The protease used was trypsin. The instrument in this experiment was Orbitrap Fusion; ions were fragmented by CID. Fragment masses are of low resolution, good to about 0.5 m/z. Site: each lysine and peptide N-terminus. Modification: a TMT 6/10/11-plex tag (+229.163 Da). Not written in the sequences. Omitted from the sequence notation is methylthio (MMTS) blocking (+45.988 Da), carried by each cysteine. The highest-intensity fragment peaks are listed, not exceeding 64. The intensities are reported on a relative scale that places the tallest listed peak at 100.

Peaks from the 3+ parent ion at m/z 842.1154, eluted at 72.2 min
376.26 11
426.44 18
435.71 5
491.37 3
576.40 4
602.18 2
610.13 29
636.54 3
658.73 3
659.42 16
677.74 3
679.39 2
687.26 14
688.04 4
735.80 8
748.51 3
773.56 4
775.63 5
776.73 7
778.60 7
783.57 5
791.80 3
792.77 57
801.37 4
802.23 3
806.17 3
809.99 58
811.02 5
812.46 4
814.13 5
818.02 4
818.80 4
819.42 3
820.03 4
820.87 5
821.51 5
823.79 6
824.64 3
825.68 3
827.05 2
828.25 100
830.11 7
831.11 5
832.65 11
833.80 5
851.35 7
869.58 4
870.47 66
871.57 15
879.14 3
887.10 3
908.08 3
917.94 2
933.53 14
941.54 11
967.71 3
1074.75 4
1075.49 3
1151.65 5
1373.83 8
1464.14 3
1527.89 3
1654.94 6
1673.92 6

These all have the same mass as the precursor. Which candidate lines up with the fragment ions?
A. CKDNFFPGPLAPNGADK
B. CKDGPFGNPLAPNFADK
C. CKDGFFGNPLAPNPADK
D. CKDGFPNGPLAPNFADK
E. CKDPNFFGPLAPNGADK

It's C: CKDGFFGNPLAPNPADK.

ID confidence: 99%
Fragment annotation: y1 (376.26), b3^2+ (426.44), y2 (491.37), y9^2+ (576.40), y4 (659.42), b8^2+ (687.26), b9^2+ or y12^2+ (735.80), y5 (773.56), b10^2+ (792.77), b11^2+ (828.25), b3 (851.35), y6 (870.47), y6 isotope (871.57), b13^2+ (933.53), y7 (941.54), y9 (1151.65), b8 (1373.83), b11 (1654.94), y14 (1673.92)